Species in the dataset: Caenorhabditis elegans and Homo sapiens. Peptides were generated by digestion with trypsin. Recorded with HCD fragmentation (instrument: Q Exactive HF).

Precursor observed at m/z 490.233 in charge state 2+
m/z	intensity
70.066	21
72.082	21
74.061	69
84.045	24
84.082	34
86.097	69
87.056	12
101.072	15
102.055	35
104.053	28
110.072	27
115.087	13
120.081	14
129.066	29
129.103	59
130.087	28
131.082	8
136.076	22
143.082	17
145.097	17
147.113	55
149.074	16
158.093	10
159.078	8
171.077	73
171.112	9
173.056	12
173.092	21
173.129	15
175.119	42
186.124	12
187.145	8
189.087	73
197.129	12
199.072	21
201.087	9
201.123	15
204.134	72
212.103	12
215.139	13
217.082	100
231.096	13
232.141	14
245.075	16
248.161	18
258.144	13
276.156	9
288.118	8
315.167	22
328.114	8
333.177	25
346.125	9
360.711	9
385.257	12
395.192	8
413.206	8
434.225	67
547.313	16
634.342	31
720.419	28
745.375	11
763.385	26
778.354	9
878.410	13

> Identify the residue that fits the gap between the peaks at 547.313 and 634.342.
The interval measures 87.029 and matches serine (S), residue mass 87.032.

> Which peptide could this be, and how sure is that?
TDESITEGK (0.99)

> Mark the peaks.
217.082: b2; 189.087: a2; 204.134: y2; 86.097: immonium L/I; 74.061: a1; 434.225: y4; 129.103: y1-H2O; 147.113: y1; 102.055: immonium E; 84.082: immonium K-NH3; 634.342: y6; 130.087: y1-NH3; 763.385: y7; 333.177: y3; 84.045: immonium E-H2O; 315.167: y3-H2O; 199.072: b2-H2O; 245.075: int. DE; 547.313: y5; 173.129: int. SI-CO; 201.123: int. SI; 231.096: int. TE; 215.139: int. IT; 878.410: y8; 186.124: y2-H2O; 197.129: int. IT-H2O; 745.375: y7-H2O; 346.125: b3; 288.118: int. TEG; 328.114: b3-H2O; 187.145: int. IT-CO

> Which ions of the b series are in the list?
b2 and b3.

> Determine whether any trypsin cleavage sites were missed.
Count: 0.

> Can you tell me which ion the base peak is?
It is b2 at m/z 217.082: the first 2 residues (TD), charge 1+.

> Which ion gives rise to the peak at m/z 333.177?
m/z 333.177, ion y3, the last 3 residues (EGK), charge 1+.